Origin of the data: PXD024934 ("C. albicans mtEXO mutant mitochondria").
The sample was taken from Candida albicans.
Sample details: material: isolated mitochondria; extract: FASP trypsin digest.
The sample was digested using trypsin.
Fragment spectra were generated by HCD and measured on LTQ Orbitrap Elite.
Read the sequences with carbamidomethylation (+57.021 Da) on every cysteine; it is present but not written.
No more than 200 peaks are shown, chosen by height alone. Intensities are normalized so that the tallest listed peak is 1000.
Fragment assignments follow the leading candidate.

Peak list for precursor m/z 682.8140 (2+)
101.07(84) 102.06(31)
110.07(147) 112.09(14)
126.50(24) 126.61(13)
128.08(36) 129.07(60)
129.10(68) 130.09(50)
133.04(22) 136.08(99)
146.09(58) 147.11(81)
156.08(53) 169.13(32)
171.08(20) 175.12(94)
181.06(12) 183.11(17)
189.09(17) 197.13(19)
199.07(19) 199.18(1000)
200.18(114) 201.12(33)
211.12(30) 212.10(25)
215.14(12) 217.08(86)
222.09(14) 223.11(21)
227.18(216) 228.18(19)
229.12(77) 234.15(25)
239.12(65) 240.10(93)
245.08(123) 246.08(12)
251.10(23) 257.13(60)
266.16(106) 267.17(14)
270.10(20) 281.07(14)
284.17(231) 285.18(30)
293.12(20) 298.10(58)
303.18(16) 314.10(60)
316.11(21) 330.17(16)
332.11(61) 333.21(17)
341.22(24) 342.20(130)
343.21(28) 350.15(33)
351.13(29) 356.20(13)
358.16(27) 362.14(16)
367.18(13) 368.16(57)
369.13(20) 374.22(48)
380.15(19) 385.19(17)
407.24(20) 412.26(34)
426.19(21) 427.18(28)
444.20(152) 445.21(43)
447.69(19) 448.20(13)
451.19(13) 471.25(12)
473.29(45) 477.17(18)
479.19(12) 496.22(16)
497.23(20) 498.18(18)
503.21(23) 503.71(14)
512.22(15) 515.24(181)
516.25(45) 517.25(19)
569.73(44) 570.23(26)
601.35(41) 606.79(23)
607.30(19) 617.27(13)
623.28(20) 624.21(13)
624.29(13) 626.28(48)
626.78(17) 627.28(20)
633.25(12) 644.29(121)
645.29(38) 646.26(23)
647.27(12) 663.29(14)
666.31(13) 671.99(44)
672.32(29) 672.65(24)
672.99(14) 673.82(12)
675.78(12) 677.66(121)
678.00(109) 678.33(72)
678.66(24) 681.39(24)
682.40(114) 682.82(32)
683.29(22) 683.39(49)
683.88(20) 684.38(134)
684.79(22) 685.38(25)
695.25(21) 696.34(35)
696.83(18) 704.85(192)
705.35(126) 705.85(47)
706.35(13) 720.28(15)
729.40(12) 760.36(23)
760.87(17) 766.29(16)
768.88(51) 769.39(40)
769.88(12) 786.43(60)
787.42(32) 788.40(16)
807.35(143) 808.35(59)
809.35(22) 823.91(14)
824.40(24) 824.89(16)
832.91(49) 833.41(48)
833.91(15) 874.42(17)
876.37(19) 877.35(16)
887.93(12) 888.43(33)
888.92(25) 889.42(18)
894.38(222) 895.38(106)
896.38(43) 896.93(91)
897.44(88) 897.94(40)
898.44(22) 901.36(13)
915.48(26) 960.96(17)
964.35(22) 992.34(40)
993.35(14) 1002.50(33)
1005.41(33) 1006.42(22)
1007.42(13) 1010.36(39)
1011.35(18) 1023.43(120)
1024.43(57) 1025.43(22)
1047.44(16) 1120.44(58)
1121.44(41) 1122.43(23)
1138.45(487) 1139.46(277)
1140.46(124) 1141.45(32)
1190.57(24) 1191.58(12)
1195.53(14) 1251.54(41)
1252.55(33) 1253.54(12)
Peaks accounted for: 147.11 (y1 +K), 284.17 (y2 +H), 444.20 (y3 +C), 515.24 (y4 +A), 644.29 (y5 +E), 807.35 (y6 +Y), 894.38 (y7 +S), 447.69 (y7++), 1023.43 (y8 +E), 512.22 (y8++), 1138.45 (y9 +D), 569.73 (y9++), 1251.54 (y10 +I), 626.28 (y10++), 227.18 (b2 +LI), 342.20 (b3 +D), 471.25 (b4 +E), 129.10 (y1-H2O), 130.09 (y1-NH3), 266.16 (y2-H2O), 426.19 (y3-H2O), 497.23 (y4-H2O), 876.37 (y7-H2O), 877.35 (y7-NH3), 1005.41 (y8-H2O), 503.21 (y8-H2O++), 1120.44 (y9-H2O), 617.27 (y10-H2O++), 199.18 (a2), 682.82 (precursor++), 189.09 (internal ES-CO), 199.07 (internal ES-H2O), 201.12 (internal ID-CO), 217.08 (internal ES), 223.11 (internal SY-CO), 229.12 (internal ID), 245.08 (internal DE), 251.10 (internal SY), 270.10 (internal CH-CO), 293.12 (internal YE), 298.10 (internal CH), 314.10 (internal DES-H2O), 332.11 (internal DES), 358.16 (internal IDE), 362.14 (internal ESY-H2O), 380.15 (internal ESY), 451.19 (internal SYEA), 498.18 (internal EACH), 102.06 (imm(E)), 110.07 (imm(H)), 133.04 (imm(C(cam))), 136.08 (imm(Y)), 200.18 (a2 13C), 228.18 (b2 13C), 246.08 (internal DE 13C), 267.17 (y2-H2O 13C), 285.18 (y2 13C), 343.21 (b3 13C), 445.21 (y3 13C), 448.20 (y7++ 13C), 503.71 (y8-H2O++ 13C), 516.25 (y4 13C), 570.23 (y9++ 13C), 626.78 (y10++ 13C), 627.28 (y10++ 13C2), 645.29 (y5 13C), 808.35 (y6 13C), 809.35 (y6 13C2), 895.38 (y7 13C), 896.38 (y7 13C2), 1006.42 (y8-H2O 13C), 1007.42 (y8-H2O 13C2), 1024.43 (y8 13C), 1025.43 (y8 13C2), 1121.44 (y9-H2O 13C), 1139.46 (y9 13C), 1140.46 (y9 13C2), 1141.45 (y9 13C3), 1252.55 (y10 13C)
Possible sequences:
* LIDESYEACHK [99%]
PTMs: only the fixed ones; Mass error: +4.1 ppm; Bonds covered: 10 of 10; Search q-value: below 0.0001; Protein match: AAA family ATPase (AFG3, Q5AJC2); Residues: 706-716; Species: Candida albicans; Neutral mass: 1363.613 Da; Residues the ladder does not order: none